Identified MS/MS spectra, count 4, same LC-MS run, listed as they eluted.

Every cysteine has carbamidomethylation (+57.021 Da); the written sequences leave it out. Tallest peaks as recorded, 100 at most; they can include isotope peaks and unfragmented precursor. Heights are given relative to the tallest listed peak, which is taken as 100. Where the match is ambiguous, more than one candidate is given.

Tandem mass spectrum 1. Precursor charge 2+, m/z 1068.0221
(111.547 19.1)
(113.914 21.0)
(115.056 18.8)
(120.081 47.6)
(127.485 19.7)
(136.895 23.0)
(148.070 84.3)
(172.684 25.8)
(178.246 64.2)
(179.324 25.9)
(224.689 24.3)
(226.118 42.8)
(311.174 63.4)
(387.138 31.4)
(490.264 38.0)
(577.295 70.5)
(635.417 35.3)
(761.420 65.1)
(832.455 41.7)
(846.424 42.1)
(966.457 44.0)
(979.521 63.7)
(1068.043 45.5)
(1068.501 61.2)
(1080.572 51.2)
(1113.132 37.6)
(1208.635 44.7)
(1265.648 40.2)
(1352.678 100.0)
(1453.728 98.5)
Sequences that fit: {"SVFGSGFTSGGATFAALSANSAK": 0.90}
From protein: Nuclear Pore complex Protein (npp-9, Q86G90)
Peak assignments: 1352.678: y15 | 1453.728: y16 | 577.295: y6 | 761.420: y8 | 979.521: y10 | 1080.572: y11 | 120.081: imm(F) | 1208.635: y13 | 966.457: y21-NH3++ | 832.455: y9 | 1265.648: y14 | 490.264: y5

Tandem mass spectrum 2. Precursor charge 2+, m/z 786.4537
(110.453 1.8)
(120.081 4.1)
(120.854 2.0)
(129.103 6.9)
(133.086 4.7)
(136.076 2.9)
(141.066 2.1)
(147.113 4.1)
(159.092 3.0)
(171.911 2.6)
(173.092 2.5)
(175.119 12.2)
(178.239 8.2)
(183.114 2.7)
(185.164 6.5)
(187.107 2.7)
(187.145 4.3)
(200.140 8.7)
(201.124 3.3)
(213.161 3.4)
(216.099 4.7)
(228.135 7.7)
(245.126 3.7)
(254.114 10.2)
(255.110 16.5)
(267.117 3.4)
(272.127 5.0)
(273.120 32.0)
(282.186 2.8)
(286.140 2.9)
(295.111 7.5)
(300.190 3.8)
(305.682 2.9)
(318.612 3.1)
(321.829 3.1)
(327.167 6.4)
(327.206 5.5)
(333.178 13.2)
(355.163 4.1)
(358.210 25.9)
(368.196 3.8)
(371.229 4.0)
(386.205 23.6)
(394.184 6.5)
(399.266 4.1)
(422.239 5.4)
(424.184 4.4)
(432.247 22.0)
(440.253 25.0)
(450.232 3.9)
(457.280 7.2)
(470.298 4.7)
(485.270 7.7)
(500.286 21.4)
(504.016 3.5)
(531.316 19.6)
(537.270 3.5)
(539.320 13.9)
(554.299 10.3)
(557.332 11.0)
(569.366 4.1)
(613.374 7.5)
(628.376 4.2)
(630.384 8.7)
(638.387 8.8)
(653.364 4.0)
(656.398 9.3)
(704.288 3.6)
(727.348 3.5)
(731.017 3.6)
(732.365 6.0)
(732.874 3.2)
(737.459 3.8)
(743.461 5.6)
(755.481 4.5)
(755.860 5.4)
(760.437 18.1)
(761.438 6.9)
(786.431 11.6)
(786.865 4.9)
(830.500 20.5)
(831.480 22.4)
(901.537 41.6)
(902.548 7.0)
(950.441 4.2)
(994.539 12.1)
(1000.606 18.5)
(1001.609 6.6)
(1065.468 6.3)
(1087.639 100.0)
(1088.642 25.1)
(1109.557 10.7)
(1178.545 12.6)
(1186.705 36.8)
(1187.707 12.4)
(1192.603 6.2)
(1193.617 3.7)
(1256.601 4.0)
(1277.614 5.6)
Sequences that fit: {"GTNLVSVASLVVVGEK": 0.99}
From protein: Twitchin (unc-22, Q23551)
Peak assignments: 1087.639: y11 | 901.537: y9 | 1186.705: y12 | 273.120: b3 | 358.210: a4 | 1088.642: y11 isotope | 386.205: b4 | 432.247: y4 | 830.500: y8 | 531.316: y5 | 1000.606: y10 | 255.110: b3-H2O | 333.178: y3 | 1187.707: y12 isotope | 554.299: b6-H2O | 630.384: y6 | 200.140: internal NL-CO | 485.270: b5 | 228.135: internal NL | 457.280: a5 | 902.548: y9 isotope | 129.103: y1-H2O | 1001.609: y10 isotope | 185.164: internal LV-CO | 743.461: y7 | 327.206: internal NLV | 216.099: internal TN | 147.113: y1 | 653.364: b7-H2O | 371.229: internal VASL | 368.196: b4-H2O | 245.126: a3 | 213.161: internal LV | 201.124: internal SL | 286.140: internal VGE | 183.114: internal SL-H2O | 187.107: internal VS | 141.066: b2-H2O

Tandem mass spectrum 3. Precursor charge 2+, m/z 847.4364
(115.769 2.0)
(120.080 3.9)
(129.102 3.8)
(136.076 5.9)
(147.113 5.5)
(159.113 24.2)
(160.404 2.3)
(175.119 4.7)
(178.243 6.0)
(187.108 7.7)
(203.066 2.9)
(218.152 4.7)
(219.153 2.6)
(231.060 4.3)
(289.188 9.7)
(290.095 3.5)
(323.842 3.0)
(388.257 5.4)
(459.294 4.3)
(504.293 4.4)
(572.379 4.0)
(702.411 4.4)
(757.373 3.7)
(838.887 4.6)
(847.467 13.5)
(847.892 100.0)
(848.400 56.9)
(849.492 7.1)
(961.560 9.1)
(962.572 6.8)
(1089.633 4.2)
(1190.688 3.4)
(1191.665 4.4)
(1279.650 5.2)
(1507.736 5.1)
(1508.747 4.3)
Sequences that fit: {"SVDDSTQLFELAVAAK": 0.99}
From protein: Nuclear pore complex protein Nup98-Nup96 (npp-10, G5EEH9)
Peak assignments: 159.113: a2 | 289.188: y3 | 961.560: y9 | 187.108: b2 | 962.572: y9 isotope | 147.113: y1 | 388.257: y4 | 218.152: y2 | 231.060: internal DD | 459.294: y5 | 1089.633: y10 | 572.379: y6 | 120.080: imm(F) | 129.102: y1-H2O | 1190.688: y11 | 203.066: internal DS

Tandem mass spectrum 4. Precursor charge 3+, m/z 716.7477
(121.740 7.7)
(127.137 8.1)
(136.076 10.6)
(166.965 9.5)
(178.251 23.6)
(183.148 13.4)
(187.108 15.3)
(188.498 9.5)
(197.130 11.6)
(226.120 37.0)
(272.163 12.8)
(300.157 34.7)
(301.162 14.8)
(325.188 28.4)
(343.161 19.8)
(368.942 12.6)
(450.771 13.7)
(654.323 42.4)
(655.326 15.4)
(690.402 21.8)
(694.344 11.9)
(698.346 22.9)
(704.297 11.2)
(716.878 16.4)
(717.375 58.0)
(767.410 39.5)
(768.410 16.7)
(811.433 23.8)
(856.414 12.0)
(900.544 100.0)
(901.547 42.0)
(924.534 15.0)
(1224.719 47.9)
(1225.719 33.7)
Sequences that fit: {"DVQLQNIIPQVPLSTLLEK": 0.90}
From protein: Ubiquitin carboxyl-terminal hydrolase 39 (usp-39, O44787)
Peak assignments: 900.544: y8 | 1224.719: y11 | 901.547: y8 isotope | 226.120: internal PQ | 1225.719: y11 isotope | 325.188: internal PQV | 811.433: b7 | 698.346: b6 | 690.402: y6 | 343.161: b3 | 187.108: a2 | 450.771: y8++ | 197.130: internal VP

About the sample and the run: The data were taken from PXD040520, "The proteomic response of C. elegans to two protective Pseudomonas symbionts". The sample under study is from Caenorhabditis elegans. Sample details: material: whole body; genotype: wild type; treatment: Pseudomonas lurida MYb11; time: 12 h post L4 (young adult); medium: peptone-free medium plates. enzyme=trypsin. Spectra were recorded on Orbitrap Fusion Lumos using HCD fragmentation.